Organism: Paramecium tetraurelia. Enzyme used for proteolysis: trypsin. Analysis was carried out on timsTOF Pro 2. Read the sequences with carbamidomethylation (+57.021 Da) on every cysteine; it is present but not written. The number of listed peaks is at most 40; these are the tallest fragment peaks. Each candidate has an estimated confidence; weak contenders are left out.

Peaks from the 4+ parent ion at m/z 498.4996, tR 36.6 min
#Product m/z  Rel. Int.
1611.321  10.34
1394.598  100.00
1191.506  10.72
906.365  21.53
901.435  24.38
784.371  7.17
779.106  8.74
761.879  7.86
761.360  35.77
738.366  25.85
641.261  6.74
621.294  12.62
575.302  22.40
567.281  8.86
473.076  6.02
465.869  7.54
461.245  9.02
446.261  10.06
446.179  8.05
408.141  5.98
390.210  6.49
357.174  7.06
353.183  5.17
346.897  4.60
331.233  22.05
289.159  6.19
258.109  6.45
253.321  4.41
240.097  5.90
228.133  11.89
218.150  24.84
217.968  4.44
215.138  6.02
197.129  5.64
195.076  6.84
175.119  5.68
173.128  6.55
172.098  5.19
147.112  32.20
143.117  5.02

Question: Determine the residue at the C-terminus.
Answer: It is lysine (K).

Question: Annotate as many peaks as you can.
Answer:
y_1 147.112
y_2 218.150
b_2 228.133
internal-QE-18 240.097
internal-QE 258.109
y_3 331.233
b_3 357.174
internal-YED 408.141
y_4 446.261
y_5 575.302
internal-PKEHE 621.294
y_6 738.366
y_12(2+) 761.360
y_7 901.435

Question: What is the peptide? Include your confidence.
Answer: VQELPKEHEYYEDLAK 99%

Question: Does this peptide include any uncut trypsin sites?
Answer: 1 in total, after K6.

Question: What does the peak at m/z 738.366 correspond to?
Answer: Assignment for m/z 738.366: y_6, i.e. the last 6 residues (YEDLAK), charge 1+.

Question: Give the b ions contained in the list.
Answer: b2 and b3.

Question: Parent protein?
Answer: 60S acidic ribosomal protein P0 (GSPATT00037919001, A0CFB3), residues 70 to 85 (not unique: other genes encoding it, 1).